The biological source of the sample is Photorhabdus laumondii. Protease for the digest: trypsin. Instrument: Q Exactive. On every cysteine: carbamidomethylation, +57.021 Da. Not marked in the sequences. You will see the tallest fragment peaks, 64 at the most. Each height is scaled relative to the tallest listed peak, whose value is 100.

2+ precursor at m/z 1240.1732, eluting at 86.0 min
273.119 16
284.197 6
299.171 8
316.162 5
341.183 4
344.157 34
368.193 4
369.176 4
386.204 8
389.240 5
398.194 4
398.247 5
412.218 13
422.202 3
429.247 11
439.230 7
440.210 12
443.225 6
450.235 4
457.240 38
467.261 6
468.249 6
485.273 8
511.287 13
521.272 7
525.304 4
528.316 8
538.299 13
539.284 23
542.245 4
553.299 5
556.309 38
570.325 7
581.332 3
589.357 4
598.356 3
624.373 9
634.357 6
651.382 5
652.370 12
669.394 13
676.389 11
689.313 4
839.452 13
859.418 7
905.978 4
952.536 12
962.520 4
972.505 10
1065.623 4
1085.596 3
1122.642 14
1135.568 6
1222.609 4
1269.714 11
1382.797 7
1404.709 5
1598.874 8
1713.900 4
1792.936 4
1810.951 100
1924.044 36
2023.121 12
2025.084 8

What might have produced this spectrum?
ASNALVLPDSELFGLLYSTVLEK (99%)

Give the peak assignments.
b3	273.119
int. ALV	284.197
int. NAL	299.171
a4	316.162
b4	344.157
int. SNAL	386.204
y3	389.240
a5	429.247
b5-H2O	439.230
b5-NH3	440.210
b5	457.240
a6	528.316
b6-H2O	538.299
b6-NH3	539.284
int. PDSEL	542.245
b6	556.309
y5	589.357
b7-H2O	651.382
b7-NH3	652.370
b7	669.394
y6	676.389
int. PDSELF	689.313
y7	839.452
y16++	905.978
y8	952.536
y17++	962.520
y9	1065.623
y10	1122.642
y11	1269.714
y12	1382.797
y14	1598.874
y15	1713.900
y16-H2O	1792.936
y16	1810.951
y17	1924.044

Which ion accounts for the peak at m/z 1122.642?
Identity of m/z 1122.642: y10 - the last 10 residues (GLLYSTVLEK), charge 1+.

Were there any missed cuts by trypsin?
Zero.